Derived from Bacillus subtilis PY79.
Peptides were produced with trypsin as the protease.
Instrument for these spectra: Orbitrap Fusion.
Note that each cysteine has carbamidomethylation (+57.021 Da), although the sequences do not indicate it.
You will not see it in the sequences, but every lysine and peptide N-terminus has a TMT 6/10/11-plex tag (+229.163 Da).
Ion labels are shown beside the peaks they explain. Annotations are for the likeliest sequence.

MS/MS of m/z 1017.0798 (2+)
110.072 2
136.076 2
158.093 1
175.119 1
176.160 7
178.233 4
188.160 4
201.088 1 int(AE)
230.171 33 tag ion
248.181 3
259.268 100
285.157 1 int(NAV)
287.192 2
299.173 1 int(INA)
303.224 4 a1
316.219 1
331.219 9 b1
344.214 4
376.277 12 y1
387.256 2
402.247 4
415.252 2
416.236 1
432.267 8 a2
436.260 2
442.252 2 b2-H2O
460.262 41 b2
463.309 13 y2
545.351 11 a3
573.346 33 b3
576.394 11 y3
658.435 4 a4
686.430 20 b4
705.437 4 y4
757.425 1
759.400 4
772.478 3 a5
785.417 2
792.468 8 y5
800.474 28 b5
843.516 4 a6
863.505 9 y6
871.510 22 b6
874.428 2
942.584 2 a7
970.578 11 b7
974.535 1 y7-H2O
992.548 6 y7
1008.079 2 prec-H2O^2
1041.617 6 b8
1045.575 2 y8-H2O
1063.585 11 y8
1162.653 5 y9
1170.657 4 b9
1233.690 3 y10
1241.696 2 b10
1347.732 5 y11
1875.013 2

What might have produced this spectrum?
  TELINAVAEASELSK: 99%

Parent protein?
DNA-binding protein HU 1 (hbs, P08821), residues 4 to 18.